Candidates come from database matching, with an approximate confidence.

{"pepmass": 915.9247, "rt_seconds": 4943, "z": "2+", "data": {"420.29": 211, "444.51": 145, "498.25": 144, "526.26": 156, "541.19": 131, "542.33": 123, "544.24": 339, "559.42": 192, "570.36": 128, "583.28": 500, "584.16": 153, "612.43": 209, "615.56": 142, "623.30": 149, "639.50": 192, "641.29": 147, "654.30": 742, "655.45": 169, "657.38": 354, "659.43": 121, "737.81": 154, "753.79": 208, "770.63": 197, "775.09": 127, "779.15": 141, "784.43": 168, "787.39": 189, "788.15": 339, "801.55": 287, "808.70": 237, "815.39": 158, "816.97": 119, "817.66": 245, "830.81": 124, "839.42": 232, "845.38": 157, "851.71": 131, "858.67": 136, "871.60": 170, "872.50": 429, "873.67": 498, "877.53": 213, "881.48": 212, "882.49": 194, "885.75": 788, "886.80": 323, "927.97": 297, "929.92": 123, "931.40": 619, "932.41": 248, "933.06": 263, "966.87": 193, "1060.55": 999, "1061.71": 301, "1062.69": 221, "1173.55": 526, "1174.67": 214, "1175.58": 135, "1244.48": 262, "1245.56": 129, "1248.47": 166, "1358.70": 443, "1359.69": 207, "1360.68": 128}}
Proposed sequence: VDSK[Carbamyl]NALENYAYNMR 55%; alternatively [Carbamyl]-VDSKNALENYAYNMR 30%
The site of the modification is ambiguous.
Observed mass: 1829.835 Da
Peak identities, taking the likeliest candidate:
mz,ion
420.29,y(3)
570.36,b(5)-NH3
583.28,y(4)
584.16,y(4) M+1
641.29,b(6)-NH3
654.30,y(5)
655.45,y(5) M+1
931.40,y(7)
932.41,y(7) M+1
1060.55,y(8)
1061.71,y(8) M+1
1173.55,y(9)
1174.67,y(9) M+1
1244.48,y(10)
1245.56,y(10) M+1
1248.47,b(11)
1358.70,y(11)
1359.69,y(11) M+1

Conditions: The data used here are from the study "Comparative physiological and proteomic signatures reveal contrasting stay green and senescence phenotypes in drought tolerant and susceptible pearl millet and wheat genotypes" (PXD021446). The study covers Triticum aestivum and [Pennisetum] glaucum subsp. monodii. Comparative physiological and proteomic study of drought stress responses in drought-tolerant and susceptible genotypes of pearl millet (843-22B, ICTP8203) and wheat (White Fife, TRI 5630). Roots, leaves and seeds were collected from well-watered control and drought-stressed plants with four biological replicates per condition to define stay-green and senescence proteome signatures. The sample: extract: total protein, SDS-PAGE pre-fractionated, in-gel tryptic digest. Protein digestion was performed with trypsin. Mass spectrometer: LTQ Orbitrap Elite. Fragmentation method: CID. Expect fragment mass errors of up to 0.5 m/z.